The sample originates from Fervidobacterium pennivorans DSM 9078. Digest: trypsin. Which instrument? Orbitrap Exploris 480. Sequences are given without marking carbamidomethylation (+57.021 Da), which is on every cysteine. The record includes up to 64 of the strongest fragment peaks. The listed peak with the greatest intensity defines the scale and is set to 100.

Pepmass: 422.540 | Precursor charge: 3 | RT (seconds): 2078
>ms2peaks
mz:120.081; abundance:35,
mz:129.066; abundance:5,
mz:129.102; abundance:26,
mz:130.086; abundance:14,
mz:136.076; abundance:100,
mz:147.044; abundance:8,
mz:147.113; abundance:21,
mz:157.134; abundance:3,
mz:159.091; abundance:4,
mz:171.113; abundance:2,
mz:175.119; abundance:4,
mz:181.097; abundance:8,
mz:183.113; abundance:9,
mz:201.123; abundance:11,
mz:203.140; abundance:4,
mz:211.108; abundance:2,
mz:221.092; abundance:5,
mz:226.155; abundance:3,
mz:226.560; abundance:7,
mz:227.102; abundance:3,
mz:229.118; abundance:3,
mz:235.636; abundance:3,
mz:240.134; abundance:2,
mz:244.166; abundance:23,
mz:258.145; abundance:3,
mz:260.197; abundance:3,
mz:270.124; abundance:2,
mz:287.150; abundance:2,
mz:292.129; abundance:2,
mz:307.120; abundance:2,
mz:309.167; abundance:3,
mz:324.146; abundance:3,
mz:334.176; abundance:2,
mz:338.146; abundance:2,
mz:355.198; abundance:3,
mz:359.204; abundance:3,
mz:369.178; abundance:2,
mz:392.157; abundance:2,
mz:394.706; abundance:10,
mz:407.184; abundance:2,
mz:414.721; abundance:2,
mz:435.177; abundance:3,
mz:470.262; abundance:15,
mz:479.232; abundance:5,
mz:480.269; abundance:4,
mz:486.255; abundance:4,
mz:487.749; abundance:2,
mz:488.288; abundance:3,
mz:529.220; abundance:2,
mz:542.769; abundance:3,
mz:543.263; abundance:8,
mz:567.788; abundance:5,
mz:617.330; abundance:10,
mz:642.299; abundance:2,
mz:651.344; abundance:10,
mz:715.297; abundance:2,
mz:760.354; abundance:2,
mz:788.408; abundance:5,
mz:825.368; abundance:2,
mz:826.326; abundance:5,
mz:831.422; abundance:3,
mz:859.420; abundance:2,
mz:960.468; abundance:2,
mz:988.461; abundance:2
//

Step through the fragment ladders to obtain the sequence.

Precursor (3+) at m/z 422.540: neutral mass 1264.598 Da.

y ladder, read from the C-terminal end, beginning with water plus a proton (19.018):
y1 147.113: +128.095 = K
y2 260.197: +113.084 = L/I
y4 488.288: +228.091 = perhaps M + P, or N + N (order unknown)
y5 651.344: +163.056 = Y
y6 788.408: +137.064 = H
Gap from the last y ion to MH+: 477.20 = a gap, left open

Together the steps give (477.20 Da)HY(228.091 Da)LK, with each open stretch written as its mass. L is written for L/I.

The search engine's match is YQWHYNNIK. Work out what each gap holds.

YQW weighs 477.201, for the gap of 477.20.
NN weighs 228.086, for the gap of 228.091.
The whole peptide comes to 1264.599 Da, against 1264.598 measured.

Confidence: near certain
Fragment matches: 129.102 y1-18; 130.086 y1-17; 136.076 Imm-Y; 147.113 y1; 159.091 Imm-W; 260.197 y2; 292.129 b2; 324.146 internal WH; 392.157 internal YNN; 394.706 y6^2; 479.232 y7-17^2; 487.749 y7^2; 488.288 y4; 529.220 internal HYNN; 543.263 y8-17^2; 651.344 y5; 788.408 y6